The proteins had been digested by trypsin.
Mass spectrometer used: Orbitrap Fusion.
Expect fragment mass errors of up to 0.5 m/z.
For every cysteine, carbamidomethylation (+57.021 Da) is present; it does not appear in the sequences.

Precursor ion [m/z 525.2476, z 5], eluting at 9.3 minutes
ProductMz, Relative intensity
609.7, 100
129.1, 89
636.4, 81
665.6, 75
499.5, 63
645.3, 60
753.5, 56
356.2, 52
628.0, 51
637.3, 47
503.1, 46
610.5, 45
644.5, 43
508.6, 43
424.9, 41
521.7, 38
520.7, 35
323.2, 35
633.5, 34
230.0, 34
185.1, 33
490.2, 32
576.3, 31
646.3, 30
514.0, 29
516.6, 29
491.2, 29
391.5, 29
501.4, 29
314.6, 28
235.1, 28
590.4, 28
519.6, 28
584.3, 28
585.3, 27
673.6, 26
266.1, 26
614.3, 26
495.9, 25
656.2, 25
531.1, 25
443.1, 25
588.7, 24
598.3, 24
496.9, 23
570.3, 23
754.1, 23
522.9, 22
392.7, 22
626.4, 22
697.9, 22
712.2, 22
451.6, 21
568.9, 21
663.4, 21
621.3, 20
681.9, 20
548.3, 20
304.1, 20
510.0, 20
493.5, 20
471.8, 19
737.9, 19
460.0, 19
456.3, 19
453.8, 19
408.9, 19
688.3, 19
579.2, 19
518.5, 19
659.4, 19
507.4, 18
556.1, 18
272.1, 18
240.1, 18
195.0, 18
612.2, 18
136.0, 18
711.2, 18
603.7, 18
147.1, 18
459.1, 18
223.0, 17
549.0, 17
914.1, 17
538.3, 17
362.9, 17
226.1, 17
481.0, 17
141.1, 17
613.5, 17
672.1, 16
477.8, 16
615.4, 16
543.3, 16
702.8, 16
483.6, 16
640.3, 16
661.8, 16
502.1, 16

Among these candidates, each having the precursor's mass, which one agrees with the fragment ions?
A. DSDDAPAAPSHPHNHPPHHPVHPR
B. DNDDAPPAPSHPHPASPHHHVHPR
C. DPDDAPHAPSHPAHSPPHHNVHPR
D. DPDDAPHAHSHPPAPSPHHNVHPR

Candidate B: DNDDAPPAPSHPHPASPHHHVHPR.

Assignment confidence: near certain
Annotated peaks:
b2: 230.0
y2: 272.1
y5²⁺: 323.2
b4: 460.0
y4-H2O: 490.2
precursor-H2O⁵⁺: 521.7
b5: 531.1
y16³⁺: 609.7
y17³⁺: 633.5
y11²⁺: 636.4
y5: 645.3
y5+i: 646.3
y18³⁺: 665.6
y13²⁺: 753.5
y16²⁺: 914.1